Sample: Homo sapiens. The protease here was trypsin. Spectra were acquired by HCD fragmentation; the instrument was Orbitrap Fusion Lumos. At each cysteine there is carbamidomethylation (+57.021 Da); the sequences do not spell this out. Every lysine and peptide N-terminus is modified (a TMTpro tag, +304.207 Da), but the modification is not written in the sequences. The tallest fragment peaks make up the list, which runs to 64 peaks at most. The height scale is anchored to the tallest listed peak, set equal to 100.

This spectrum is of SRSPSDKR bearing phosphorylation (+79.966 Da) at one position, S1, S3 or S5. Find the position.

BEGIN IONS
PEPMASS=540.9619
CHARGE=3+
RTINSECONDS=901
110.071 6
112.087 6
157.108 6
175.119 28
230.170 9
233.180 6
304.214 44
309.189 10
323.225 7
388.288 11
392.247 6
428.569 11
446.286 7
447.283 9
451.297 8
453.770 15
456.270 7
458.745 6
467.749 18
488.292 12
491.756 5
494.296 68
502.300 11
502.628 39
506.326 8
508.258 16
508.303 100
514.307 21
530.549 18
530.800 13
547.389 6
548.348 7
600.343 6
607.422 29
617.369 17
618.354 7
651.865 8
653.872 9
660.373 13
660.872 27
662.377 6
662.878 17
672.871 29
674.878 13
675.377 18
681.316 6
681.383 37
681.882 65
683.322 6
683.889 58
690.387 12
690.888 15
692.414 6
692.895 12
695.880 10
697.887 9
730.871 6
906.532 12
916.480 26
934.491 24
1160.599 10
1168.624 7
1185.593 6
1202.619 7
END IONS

A fit to b1 at 392.247 and b2 at 548.348 is obtained with S3 and not with S1. y5 2+ at 453.770 and y5 at 906.532: consistent with S3, not with S5. It is on S3, making the peptide SRS[Phospho]PSDKR.

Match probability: 0.99
Marked peaks: 112.087 R-NH3 immonium, 157.108 y1-H2O, 175.119 y1, 304.214 y2 2+, 309.189 b3-H3PO4 2+, 392.247 b1, 453.770 y5 2+, 458.745 b6-H3PO4 2+, 508.303 precursor-H3PO4 3+, 548.348 b2, 607.422 y2, 617.369 b3-H3PO4, 906.532 y5, 916.480 b6-H3PO4